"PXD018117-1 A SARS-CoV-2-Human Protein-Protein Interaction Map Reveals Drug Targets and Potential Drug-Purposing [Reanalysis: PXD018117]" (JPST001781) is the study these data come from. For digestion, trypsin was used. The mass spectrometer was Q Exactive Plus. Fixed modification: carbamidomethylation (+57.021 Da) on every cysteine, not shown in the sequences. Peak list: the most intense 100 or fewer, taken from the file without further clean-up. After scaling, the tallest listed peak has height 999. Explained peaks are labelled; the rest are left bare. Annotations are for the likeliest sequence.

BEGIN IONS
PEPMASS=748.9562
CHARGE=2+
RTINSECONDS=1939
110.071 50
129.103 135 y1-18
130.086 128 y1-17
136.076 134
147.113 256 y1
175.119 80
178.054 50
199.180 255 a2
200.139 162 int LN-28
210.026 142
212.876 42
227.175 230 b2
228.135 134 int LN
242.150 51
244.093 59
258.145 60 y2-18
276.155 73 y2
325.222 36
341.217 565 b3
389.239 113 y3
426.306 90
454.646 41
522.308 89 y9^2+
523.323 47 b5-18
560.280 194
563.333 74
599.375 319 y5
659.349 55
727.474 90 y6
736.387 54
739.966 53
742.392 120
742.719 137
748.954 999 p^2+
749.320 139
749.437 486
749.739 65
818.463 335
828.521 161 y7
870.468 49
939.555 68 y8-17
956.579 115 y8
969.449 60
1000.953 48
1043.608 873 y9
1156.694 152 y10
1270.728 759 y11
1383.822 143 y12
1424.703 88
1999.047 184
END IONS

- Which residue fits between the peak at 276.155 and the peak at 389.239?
  That is a gap of 113.084, so it matches leucine or isoleucine (L/I) (residue mass 113.084).

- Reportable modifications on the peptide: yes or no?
  None to report.

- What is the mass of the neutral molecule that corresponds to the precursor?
  First m/z − 1.00728, then × 2: 1495.898 Da.

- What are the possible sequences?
  LLNISQTKPILEK
Assignment confidence: 0.99

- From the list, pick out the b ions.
  b2 and b3.

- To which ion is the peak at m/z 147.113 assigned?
  m/z 147.113 is assigned as y1, that is, the last residue (K), charge 1+.